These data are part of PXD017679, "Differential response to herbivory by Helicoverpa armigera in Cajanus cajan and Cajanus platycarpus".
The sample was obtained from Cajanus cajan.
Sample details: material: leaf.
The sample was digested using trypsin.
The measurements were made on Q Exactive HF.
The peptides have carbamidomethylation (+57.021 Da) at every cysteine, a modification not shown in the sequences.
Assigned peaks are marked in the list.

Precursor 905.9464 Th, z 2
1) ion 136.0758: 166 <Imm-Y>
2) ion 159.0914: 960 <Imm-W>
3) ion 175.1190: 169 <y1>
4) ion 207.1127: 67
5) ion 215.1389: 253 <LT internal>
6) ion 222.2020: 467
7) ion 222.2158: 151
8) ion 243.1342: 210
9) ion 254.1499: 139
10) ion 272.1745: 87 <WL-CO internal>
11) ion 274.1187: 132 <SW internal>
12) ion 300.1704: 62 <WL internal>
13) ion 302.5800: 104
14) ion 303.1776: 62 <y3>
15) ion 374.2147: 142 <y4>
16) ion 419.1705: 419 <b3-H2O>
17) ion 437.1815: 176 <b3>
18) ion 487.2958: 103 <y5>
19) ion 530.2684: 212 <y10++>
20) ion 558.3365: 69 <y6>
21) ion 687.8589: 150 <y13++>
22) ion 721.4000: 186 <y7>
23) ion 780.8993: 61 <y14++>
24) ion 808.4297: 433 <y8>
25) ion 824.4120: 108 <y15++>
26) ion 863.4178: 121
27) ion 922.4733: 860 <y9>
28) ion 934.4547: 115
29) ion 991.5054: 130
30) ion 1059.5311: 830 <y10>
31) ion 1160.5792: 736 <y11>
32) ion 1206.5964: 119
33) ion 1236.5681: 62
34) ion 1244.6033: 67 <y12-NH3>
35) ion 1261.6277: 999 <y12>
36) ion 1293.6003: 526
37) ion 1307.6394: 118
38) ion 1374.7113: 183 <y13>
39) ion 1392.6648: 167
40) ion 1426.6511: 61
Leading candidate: YSWLTTHNSYALAGAR
Posterior probability: 99%
Modifications: none
Molecular formula: C82H119N23O24
Monoisotopic mass: 1809.8798 Da
Precursor error: -0.9 ppm
Explained intensity: 75%
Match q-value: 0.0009
Organism: Cajanus cajan
Residues the ladder does not order: G14-A15